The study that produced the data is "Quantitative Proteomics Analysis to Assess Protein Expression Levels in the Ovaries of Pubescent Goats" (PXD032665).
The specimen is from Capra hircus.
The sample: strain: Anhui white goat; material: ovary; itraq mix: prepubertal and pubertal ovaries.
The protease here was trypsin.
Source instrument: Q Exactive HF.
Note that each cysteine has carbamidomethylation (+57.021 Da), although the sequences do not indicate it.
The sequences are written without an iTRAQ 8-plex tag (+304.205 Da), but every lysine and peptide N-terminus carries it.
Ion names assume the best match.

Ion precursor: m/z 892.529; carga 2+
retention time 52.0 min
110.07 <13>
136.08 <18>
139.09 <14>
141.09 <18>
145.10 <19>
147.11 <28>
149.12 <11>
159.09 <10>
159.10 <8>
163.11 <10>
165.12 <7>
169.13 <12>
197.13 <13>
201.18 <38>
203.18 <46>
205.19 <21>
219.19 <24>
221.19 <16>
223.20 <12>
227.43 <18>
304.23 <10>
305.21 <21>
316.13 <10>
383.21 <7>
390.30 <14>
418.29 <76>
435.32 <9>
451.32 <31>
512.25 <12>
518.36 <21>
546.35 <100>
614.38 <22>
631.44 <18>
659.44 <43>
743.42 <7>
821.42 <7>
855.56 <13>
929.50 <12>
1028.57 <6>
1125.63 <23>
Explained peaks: y1 (451.32); y2 (614.38); y3 (743.42); y4 (929.50); y5 (1028.57); y6 (1125.63); b1 (418.29); b2 (546.35); b3 (659.44); b5 (855.56); a1 (390.30); a2 (518.36); a3 (631.44); PV-CO internal (169.13); PV internal (197.13); WE internal (316.13); PVW internal (383.21); Imm-Y (136.08); Imm-W (159.09); tag ion (305.21)
Proposed sequence: LQLPVWEYK (very strong)
PTMs: only the fixed ones | Formula: C72[13C]14H134N18[15N]2O20 | Cleavages seen: 8 of 8 | Neutral mass: 1783.043 Da | Residues the ladder does not order: none